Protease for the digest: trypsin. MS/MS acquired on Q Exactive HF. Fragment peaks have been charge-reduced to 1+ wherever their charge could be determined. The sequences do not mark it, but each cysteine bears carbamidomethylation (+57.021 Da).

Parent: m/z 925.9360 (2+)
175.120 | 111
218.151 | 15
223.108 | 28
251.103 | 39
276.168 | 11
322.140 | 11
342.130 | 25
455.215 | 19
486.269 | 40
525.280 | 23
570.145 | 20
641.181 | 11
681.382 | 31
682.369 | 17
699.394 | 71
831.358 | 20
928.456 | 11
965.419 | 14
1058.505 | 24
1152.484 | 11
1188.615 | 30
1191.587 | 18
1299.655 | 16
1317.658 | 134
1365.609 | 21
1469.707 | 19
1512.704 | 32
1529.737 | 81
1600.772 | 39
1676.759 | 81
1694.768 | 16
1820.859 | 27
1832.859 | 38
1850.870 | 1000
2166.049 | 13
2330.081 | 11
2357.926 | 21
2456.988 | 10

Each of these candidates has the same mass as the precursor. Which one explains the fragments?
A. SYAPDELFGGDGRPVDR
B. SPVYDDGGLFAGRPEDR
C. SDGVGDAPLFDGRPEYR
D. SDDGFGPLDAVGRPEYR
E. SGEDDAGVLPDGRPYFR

SYAPDELFGGDGRPVDR, labeled A.

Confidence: 0.99
Peak assignments: 1850.870 = p; 1317.658 = y12; 175.120 = y1; 1676.759 = b16; 1529.737 = y14; 699.394 = y6; 486.269 = y4; 1600.772 = y15; 251.103 = b2; 1512.704 = y14-NH3; 681.382 = y6-H2O; 1188.615 = y11; 223.108 = a2; 342.130 = internal PDE; 1058.505 = y10-NH3; 1365.609 = b13; 455.215 = internal PDEL; 682.369 = y6-NH3; 1299.655 = y12-H2O; 1152.484 = b11; 322.140 = b3; 928.456 = y9